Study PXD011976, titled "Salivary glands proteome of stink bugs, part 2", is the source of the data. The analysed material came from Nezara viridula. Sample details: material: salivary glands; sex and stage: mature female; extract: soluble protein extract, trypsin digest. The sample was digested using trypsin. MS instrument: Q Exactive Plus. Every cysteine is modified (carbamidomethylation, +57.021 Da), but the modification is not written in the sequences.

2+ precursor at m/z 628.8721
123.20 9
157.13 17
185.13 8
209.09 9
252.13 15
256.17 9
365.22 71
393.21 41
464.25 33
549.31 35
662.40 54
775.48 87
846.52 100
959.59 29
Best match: EPALALLNFLR, probability 0.99
Monoisotopic mass: 1255.7289 Da
Error: +0.6 ppm
Protein: Nuclear pore complex protein Nup205 (NEZAVI_LOCUS5634, A0A9P0EHB6)
Peak identities:
| m/z | ion |
|---|---|
| 549.31 | y4 |
| 662.40 | y5 |
| 775.48 | y6 |
| 846.52 | y7 |
| 959.59 | y8 |
| 209.09 | b2-H2O |
| 393.21 | b4-H2O |
| 464.25 | b5-H2O |
| 157.13 | int(AL-CO) |
| 185.13 | int(AL) |
| 256.17 | int(ALA) |